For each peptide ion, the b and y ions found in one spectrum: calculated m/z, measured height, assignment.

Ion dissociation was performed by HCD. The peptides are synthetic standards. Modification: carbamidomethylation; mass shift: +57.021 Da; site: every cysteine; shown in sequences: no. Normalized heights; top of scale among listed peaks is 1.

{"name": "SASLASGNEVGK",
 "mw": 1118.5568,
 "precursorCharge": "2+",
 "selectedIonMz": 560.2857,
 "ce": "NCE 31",
 "productMz": [147.113,159.076,204.134,246.108,303.203,359.193,381.193,430.230,432.245,481.251,517.262,546.288,603.310,690.342,761.379,874.463,961.495],
 "rel_int": [0.09,0.24,0.16,0.32,0.10,0.09,0.03,0.06,0.03,0.04,0.03,0.05,0.23,0.79,1.00,0.18,0.26],
 "assignment": ["y1","b2","y2","b3","y3","b4","y8(2+)","b5","y4","y10(2+)","b6","y5","y6","y7","y8","y9","y10"]}

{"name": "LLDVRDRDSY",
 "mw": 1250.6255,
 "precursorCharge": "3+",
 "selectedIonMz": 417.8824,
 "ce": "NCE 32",
 "productMz": [182.081,227.175,269.113,342.202,406.188,455.723,513.236,535.783,540.241,569.778,655.268],
 "rel_int": [0.05,0.02,0.02,0.01,0.01,1.00,0.44,0.01,0.05,0.61,0.04],
 "assignment": ["y1","b2","y2","b3","y6(2+)","y7(2+)","y8(2+)","b9(2+)","y4","y9(2+)","y5"]}

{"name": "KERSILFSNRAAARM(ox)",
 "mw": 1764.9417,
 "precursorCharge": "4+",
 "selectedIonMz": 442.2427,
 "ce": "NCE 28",
 "productMz": [166.053,251.143,307.685,347.175,364.227,384.870,393.191,403.208,411.235,446.725,464.229,482.272,503.609,520.259,535.266,546.623,576.801,614.362,633.343,676.859,727.446],
 "rel_int": [0.05,0.02,0.07,0.03,0.16,0.04,0.03,0.06,0.03,0.50,0.04,0.04,0.08,1.00,0.04,0.79,0.37,0.07,0.02,0.03,0.03],
 "assignment": ["y1","b4(2+)","b5(2+)","y9(3+)","b6(2+)","y10(3+)","y3","y7(2+)","b10(3+)","y8(2+)","y4","b13(3+)","y13(3+)","y9(2+)","y5","y14(3+)","y10(2+)","b5","y11(2+)","y12(2+)","b6"]}

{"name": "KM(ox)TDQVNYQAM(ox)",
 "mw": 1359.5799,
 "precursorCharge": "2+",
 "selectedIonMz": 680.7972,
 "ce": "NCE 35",
 "productMz": [166.053,237.090,276.138,310.639,360.173,365.149,377.185,417.195,492.212,498.726,528.212,598.274,620.271,642.255,719.339,833.382,996.445,1124.504,1195.541],
 "rel_int": [1.00,0.86,0.05,0.03,0.03,0.07,0.05,0.05,0.08,0.11,0.04,0.04,0.15,0.02,0.16,0.26,0.09,0.06,0.02],
 "assignment": ["y1","y2","b2","b5(2+)","b6(2+)","y3","b3","b7(2+)","b4","b8(2+)","y4","b10(2+)","b5","y5","b6","b7","b8","b9","b10"]}

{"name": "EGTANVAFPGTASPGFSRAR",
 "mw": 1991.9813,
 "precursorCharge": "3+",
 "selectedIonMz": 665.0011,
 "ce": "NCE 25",
 "productMz": [175.119,187.071,246.156,288.119,359.156,395.720,439.236,473.199,474.754,525.278,553.789,572.267,602.315,643.305,675.849,711.368,760.902,790.373,817.924,853.442,877.464,903.966,932.477],
 "rel_int": [0.01,0.02,0.01,0.06,0.02,0.01,0.01,0.02,0.01,0.01,0.02,0.05,0.58,0.01,0.38,1.00,0.24,0.01,0.23,0.09,0.01,0.01,0.01],
 "assignment": ["y1","b2","y2","b3","b4","y7(2+)","y8(2+)","b5","y9(2+)","y10(2+)","y11(2+)","b6","y12(2+)","b7","y13(2+)","y14(2+)","y15(2+)","b8","y16(2+)","y17(2+)","y8","y18(2+)","y19(2+)"]}

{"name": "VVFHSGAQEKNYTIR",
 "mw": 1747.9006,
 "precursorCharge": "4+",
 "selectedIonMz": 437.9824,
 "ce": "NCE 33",
 "productMz": [175.119,199.144,288.203,389.251,397.730,462.251,468.572,517.595,542.283,550.618,552.314,561.799,590.309,599.304,633.826,666.357,702.355,775.889,794.452,923.495],
 "rel_int": [0.29,0.04,0.05,0.07,0.03,0.02,0.33,0.21,1.00,0.13,0.14,0.03,0.11,0.03,0.39,0.24,0.17,0.04,0.03,0.05],
 "assignment": ["y1","b2","y2","y3","y6(2+)","y7(2+)","y12(3+)","y13(3+)","b10(2+)","y14(3+)","y4","y9(2+)","y10(2+)","b11(2+)","y11(2+)","y5","y12(2+)","y13(2+)","y6","y7"]}

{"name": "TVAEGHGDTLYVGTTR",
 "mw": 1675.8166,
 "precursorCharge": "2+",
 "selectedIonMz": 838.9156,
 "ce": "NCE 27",
 "productMz": [175.119,201.123,272.160,276.167,377.214,401.203,434.236,533.304,595.283,610.307,638.818,652.305,696.367,703.339,738.857,767.332,788.392,809.452,868.380,910.499,981.464,1025.526,1082.548,1144.527,1219.607,1243.595,1276.628,1405.671,1476.708],
 "rel_int": [0.05,0.14,0.12,0.03,0.03,0.05,0.21,0.12,0.25,0.30,0.34,0.06,0.15,0.27,1.00,0.10,0.10,0.07,0.03,0.17,0.10,0.16,0.66,0.09,0.17,0.13,0.28,0.07,0.13],
 "assignment": ["y1","b2","b3","y2","y3","b4","y4","y5","b6","y11(2+)","y12(2+)","b7","y6","y13(2+)","y14(2+)","b8","y15(2+)","y7","b9","y8","b10","y9","y10","b11","y11","b12","y12","y13","y14"]}

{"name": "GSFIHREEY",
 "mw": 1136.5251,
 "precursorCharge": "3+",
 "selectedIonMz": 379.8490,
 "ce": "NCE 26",
 "productMz": [145.061,182.081,367.167,423.709,478.733,497.243,540.759,542.272,596.267,733.326,846.410],
 "rel_int": [0.24,0.49,0.63,0.59,0.08,0.62,0.27,0.05,0.29,1.00,0.18],
 "assignment": ["b2","y1","y5(2+)","y6(2+)","b8(2+)","y7(2+)","y8(2+)","b5","y4","y5","y6"]}

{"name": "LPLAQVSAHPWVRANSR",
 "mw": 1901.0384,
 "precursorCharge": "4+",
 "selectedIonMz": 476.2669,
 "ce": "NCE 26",
 "productMz": [175.119,211.144,324.228,329.182,351.704,374.869,395.265,398.548,427.558,444.744,459.264,460.581,493.270,503.267,526.946,561.799,564.641,596.992,597.318,640.834,690.368,754.397,780.461,789.916,846.458,917.520],
 "rel_int": [0.01,0.21,0.03,0.16,0.01,0.03,0.01,0.01,0.03,0.03,0.04,0.07,0.50,0.15,0.56,0.13,0.71,1.00,0.87,0.46,0.37,0.18,0.02,0.20,0.03,0.01],
 "assignment": ["y1","b2","b3","y8(3+)","y6(2+)","y9(3+)","b4","y10(3+)","y11(3+)","y7(2+)","b9(2+)","y12(3+)","y8(2+)","y13(3+)","y14(3+)","y9(2+)","y15(3+)","y16(3+)","y10(2+)","y11(2+)","y12(2+)","y13(2+)","b8","y14(2+)","y15(2+)","b9"]}

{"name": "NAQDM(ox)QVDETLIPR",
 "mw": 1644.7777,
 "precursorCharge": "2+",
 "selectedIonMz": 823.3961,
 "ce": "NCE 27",
 "productMz": [175.119,186.087,272.172,314.146,385.256,429.173,498.340,576.208,599.388,609.313,704.267,728.430,730.856,766.375,803.335,843.457,918.362,942.525,1047.405,1070.584,1148.452,1217.620,1261.536,1332.646,1374.621,1460.705],
 "rel_int": [0.04,0.06,1.00,0.11,0.21,0.05,0.06,0.04,0.10,0.01,0.04,0.09,0.09,0.03,0.06,0.33,0.03,0.17,0.02,0.13,0.02,0.08,0.04,0.21,0.06,0.03],
 "assignment": ["y1","b2","y2","b3","y3","b4","y4","b5","y5","y10(2+)","b6","y6","y12(2+)","y13(2+)","b7","y7","b8","y8","b9","y9","b10","y10","b11","y11","b12","y12"]}

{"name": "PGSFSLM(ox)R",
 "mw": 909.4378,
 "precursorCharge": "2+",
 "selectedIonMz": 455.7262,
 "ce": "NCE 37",
 "productMz": [155.081,175.119,242.114,389.182,435.238,522.270,669.339,756.371,813.392],
 "rel_int": [1.00,0.41,0.48,0.04,0.07,0.30,0.11,0.20,0.52],
 "assignment": ["b2","y1","b3","b4","y3","y4","y5","y6","y7"]}

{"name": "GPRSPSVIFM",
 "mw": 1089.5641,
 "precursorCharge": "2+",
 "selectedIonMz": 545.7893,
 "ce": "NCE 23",
 "productMz": [150.058,297.127,311.183,341.188,397.730,410.211,471.264,509.279,582.299,681.368,693.364,794.452,941.520],
 "rel_int": [0.10,0.66,0.01,0.03,0.30,0.05,0.39,0.01,0.01,0.25,0.01,1.00,0.13],
 "assignment": ["y1","y2","b3","b7(2+)","b8(2+)","y3","b9(2+)","y4","b6","b7","y6","b8","b9"]}

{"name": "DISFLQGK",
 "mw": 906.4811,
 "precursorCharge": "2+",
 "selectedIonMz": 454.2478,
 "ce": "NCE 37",
 "productMz": [147.113,204.134,229.118,332.193,445.277,592.345,679.377],
 "rel_int": [0.94,0.90,0.49,0.80,0.70,0.26,1.00],
 "assignment": ["y1","y2","b2","y3","y4","y5","y6"]}

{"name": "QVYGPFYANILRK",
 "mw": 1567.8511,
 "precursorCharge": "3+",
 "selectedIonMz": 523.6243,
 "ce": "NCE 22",
 "productMz": [147.113,228.134,303.214,322.216,357.735,391.198,416.298,439.266,512.801,529.382,561.327,589.838,643.425,671.369,692.340,711.880,714.462,720.904,877.525,1040.484],
 "rel_int": [0.01,0.10,0.01,0.01,0.03,0.01,0.03,0.05,0.03,0.02,0.45,0.88,0.05,1.00,0.02,0.01,0.04,0.04,0.02,0.01],
 "assignment": ["y1","b2","y2","y5(2+)","y6(2+)","b3","y3","y7(2+)","y8(2+)","y4","y9(2+)","y10(2+)","y5","y11(2+)","b6","b12(2+)","y6","y12(2+)","y7","b9"]}